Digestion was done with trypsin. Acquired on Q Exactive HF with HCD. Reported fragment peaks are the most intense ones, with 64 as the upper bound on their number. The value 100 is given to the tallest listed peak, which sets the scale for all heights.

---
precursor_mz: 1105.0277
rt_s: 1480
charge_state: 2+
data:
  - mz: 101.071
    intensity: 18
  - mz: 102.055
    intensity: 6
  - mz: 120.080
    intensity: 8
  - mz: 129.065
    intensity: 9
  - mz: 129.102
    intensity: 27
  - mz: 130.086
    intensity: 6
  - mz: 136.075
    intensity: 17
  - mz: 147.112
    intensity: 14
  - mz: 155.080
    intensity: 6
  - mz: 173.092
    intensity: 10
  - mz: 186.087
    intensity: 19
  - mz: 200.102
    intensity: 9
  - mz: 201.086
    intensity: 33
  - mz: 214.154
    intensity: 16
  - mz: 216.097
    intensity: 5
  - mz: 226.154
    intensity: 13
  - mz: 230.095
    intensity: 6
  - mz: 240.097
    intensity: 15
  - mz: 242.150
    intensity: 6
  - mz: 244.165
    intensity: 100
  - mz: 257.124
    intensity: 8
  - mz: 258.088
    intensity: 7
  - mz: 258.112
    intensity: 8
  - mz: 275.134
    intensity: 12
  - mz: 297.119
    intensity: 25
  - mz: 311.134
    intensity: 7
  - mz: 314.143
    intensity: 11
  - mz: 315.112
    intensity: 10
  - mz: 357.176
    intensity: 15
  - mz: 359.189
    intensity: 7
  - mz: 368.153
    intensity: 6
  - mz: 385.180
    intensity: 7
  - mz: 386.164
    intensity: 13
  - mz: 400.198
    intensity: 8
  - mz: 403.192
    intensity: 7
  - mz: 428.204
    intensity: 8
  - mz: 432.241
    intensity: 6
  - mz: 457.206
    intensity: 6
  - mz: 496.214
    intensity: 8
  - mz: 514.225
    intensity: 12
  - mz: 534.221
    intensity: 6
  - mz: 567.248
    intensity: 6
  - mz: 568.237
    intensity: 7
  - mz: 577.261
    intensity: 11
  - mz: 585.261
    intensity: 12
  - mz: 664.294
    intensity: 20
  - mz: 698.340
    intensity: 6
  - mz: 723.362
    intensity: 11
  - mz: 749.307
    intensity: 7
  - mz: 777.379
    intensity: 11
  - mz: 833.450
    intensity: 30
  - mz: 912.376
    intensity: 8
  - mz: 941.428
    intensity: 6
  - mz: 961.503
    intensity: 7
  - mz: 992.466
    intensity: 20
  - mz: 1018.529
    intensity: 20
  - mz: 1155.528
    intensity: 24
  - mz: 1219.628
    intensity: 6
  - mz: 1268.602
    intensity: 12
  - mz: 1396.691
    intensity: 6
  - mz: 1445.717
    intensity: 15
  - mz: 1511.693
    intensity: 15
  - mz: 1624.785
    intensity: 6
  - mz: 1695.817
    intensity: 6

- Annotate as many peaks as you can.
  101.071: Imm-Q
102.055: Imm-E
129.102: y(1)-H2O
130.086: y(1)-NH3
136.075: Imm-Y
147.112: y(1)
173.092: a(2)
186.087: internal-GQ
200.102: internal-QA
201.086: b(2)
214.154: internal-QL-CO
216.097: internal-SQ
226.154: y(2)-H2O
240.097: b(3)-H2O
242.150: internal-QL
244.165: y(2)
257.124: internal-QQ
314.143: internal-GQQ
357.176: internal-LDQ
359.189: y(3)
368.153: b(4)-H2O
385.180: internal-GQQA
386.164: b(4)
496.214: b(5)-H2O
514.225: b(5)
567.248: b(6)-H2O
568.237: b(6)-NH3
577.261: y(5)
585.261: b(6)
664.294: y(6)
698.340: b(7)
777.379: y(7)
941.428: b(9)
992.466: y(9)
1155.528: y(10)
1268.602: y(11)
1511.693: y(13)
1624.785: y(14)
1695.817: y(15)

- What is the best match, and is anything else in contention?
  AEGQQALDQLYSQLSSMDPK, 0.99

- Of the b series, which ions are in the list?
  b2, b4, b5, b6, b7 and b9.

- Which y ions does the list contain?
  y1, y2, y3, y5, y6, y7, y9, y10, y11, y13, y14 and y15.

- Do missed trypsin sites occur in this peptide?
  No missed cleavages.